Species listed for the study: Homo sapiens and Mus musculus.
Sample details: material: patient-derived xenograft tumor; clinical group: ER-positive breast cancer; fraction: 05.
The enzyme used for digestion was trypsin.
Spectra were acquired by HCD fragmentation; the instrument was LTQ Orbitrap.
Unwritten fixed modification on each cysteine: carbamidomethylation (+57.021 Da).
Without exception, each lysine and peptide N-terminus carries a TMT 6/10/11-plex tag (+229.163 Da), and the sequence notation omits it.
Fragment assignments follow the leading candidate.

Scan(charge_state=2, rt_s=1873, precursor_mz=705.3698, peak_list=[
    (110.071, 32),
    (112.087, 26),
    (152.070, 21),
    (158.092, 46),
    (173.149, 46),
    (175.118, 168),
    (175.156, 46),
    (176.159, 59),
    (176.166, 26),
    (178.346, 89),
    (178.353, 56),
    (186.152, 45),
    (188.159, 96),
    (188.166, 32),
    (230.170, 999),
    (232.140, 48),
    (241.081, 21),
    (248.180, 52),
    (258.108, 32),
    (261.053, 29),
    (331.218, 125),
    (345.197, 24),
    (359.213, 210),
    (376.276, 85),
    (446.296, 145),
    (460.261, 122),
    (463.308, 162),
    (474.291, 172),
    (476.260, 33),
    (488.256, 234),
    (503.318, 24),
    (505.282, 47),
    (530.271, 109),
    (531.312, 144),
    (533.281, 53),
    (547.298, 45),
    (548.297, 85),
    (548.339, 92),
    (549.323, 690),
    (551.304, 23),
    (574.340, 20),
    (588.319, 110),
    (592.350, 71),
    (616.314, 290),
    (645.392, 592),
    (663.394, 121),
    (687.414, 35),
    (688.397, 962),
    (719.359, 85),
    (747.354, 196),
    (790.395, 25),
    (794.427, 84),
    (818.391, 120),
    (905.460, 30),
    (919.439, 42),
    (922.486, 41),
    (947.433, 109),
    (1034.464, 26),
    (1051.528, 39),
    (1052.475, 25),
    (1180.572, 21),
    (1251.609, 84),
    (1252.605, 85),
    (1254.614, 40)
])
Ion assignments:
376.276 y1
463.308 y2
592.350 y3
794.427 y5
922.486 y6
1051.528 y7
359.213 b1
488.256 b2
616.314 b3
747.354 b4
818.391 b5
947.433 b6
1034.464 b7
574.340 y3-18
905.460 y6-17
331.218 a1
460.261 a2
588.319 a3
719.359 a4
790.395 a5
919.439 a6
230.170 cleaved tag
Sequences that fit: {"EEQMAESK": "near certain"}
Modified residues: only the fixed ones; Formula: C53[13C]8H102N12[15N]2O21S; Theoretical neutral mass: 1408.7274 Da; Precursor error: -1.7 ppm; Matched intensity: 41%; Protein: Nestin (Nes, Q6P5H2); Position in protein: 992-999; Protein's organism: Mus musculus; Neutral mass: 1408.725 Da; Residues the ladder does not order: none